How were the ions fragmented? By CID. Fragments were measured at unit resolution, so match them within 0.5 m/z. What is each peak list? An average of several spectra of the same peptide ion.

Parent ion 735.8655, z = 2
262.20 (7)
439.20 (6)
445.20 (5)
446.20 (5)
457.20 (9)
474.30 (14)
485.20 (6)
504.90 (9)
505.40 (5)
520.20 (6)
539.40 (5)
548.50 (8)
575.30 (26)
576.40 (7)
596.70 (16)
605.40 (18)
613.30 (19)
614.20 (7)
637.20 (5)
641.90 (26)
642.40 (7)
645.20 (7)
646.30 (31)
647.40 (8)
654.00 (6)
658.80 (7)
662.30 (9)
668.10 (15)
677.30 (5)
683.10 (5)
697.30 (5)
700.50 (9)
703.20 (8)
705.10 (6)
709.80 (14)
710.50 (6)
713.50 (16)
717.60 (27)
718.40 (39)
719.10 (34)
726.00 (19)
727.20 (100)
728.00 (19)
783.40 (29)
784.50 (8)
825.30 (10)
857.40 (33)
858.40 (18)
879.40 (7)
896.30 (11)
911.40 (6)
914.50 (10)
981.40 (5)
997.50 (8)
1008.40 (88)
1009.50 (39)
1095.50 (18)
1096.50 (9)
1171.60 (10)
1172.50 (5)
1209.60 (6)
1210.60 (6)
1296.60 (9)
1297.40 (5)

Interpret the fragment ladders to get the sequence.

Precursor record: m/z 735.8655 | charge 2+ | neutral mass 1469.716 Da.

The y ions, taken from the C-terminus, build up from water plus a proton (19.018):
y? 474.30: +455.28 = a gap, left open
y? 575.30: +101.00 = T
y? 646.30: +71.00 = A
y? 783.40: +137.10 = H
y? 911.40: +128.00 = K/Q
y? 1008.40: +97.00 = P
y? 1095.50: +87.10 = S
y? 1209.60: +114.10 = N
The gap from the last y ion to the whole peptide (MH+) is 261.12, which corresponds to a gap (could be F + N, or M(+15.99) + N, in either order)

The b ions, taken from the N-terminus, build up from a proton (1.007):
b2 262.20: +261.19 = a gap (could be F + N, or M(+15.99) + N, in either order)
b? 825.30: +563.10 = a gap, left open
b? 896.30: +71.00 = A
b? 997.50: +101.20 = T
b? 1296.60: +299.10 = a gap (could be L/I + W, in either order)
Remainder from the last b ion to MH+ minus water: 156.11 = R

The steps fix [261.19]NSP(K/Q)HAT[299.10]R, where a mass stands for residues that they leave open.

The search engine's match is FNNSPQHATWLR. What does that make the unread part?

261.19 Da is FN, whose residues add up to 261.111.
299.10 Da is WL, whose residues add up to 299.163.
The whole peptide comes to 1469.716 Da, against 1469.716 measured.

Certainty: almost certain, 99%
Matched peaks: 262.20 b2, 445.20 b4-H2O, 457.20 y3-NH3, 474.30 y3, 504.90 y8++, 575.30 y4, 576.40 y4 13C, 605.40 y10++, 646.30 y5, 647.40 y5 13C, 662.30 y11++, 727.20 precursor-H2O++, 783.40 y6, 784.50 y6 13C, 825.30 b7, 879.40 b8-NH3, 896.30 b8, 911.40 y7, 997.50 b9, 1008.40 y8, 1009.50 y8 13C, 1095.50 y9, 1096.50 y9 13C, 1209.60 y10, 1210.60 y10 13C, 1296.60 b11, 1297.40 b11 13C